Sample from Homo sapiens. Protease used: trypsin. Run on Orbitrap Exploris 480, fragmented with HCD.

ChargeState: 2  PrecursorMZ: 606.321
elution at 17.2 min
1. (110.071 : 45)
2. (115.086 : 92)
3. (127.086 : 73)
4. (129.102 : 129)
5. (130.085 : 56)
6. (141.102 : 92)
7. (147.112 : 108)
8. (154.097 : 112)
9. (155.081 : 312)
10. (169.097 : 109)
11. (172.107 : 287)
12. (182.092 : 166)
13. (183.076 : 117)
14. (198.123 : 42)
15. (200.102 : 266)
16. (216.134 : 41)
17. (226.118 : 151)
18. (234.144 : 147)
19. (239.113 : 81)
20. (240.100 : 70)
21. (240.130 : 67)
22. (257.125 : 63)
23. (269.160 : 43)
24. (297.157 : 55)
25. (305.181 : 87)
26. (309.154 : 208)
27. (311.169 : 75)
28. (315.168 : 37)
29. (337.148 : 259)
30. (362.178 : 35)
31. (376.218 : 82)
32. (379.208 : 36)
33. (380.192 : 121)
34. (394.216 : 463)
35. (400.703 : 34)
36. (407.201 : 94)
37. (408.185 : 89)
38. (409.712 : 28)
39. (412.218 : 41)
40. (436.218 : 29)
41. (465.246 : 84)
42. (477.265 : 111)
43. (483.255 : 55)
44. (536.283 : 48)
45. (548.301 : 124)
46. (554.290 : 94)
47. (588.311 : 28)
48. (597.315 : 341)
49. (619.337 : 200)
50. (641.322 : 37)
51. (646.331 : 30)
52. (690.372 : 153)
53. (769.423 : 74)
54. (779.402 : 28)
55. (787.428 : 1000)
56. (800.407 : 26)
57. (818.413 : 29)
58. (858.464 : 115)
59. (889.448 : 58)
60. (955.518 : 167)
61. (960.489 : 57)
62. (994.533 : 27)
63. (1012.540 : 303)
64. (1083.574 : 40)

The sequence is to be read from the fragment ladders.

The precursor, m/z 606.321 with charge state 2+, has neutral mass 1210.627 Da.

From the C-terminus, the y series, with water plus one proton (19.018) as its origin:
y1 147.112: +128.094 = K
y2 234.144: +87.032 = S
y3 305.181: +71.037 = A
y4 376.218: +71.037 = A
y5 477.265: +101.047 = T
y6 548.301: +71.036 = A
y7 619.337: +71.036 = A
y8 690.372: +71.035 = A
y9 787.428: +97.056 = P
y10 858.464: +71.036 = A
y11 955.518: +97.054 = P
y12 1012.540: +57.022 = G
y13 1083.574: +71.034 = A
From the final y ion to the whole peptide (MH+): 128.06 = Q

With a proton (1.007) as the starting point, the b ladder from the N-terminus reads:
b2 200.102: +199.095 = a gap that could be A + Q
b3 257.125: +57.023 = G

Match: QAGPAPAAATAASK, calculated mass 1210.631 Da.

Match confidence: 99%
Peak labels: 127.086 -> int GP-CO, 129.102 -> y1-H2O, 130.085 -> y1-NH3, 141.102 -> int PA-CO, 147.112 -> y1, 155.081 -> int GP, 169.097 -> int PA, 172.107 -> a2, 182.092 -> b2-H2O, 183.076 -> b2-NH3, 200.102 -> b2, 216.134 -> y2-H2O, 226.118 -> int AGP, 234.144 -> y2, 239.113 -> b3-H2O, 257.125 -> b3, 297.157 -> int AGPA, 305.181 -> y3, 311.169 -> int APAA, 337.148 -> b4-NH3, 376.218 -> y4, 394.216 -> y9^2+, 407.201 -> b5-H2O, 408.185 -> b5-NH3, 412.218 -> int PAAAT, 477.265 -> y5, 483.255 -> int PAAATA, 548.301 -> y6, 597.315 -> prec-H2O^2+, 619.337 -> y7, 646.331 -> b8-H2O, 690.372 -> y8, 769.423 -> y9-H2O, 787.428 -> y9, 818.413 -> b10-H2O, 858.464 -> y10, 889.448 -> b11-H2O, 955.518 -> y11, 960.489 -> b12-H2O, 994.533 -> y12-H2O, 1012.540 -> y12, 1083.574 -> y13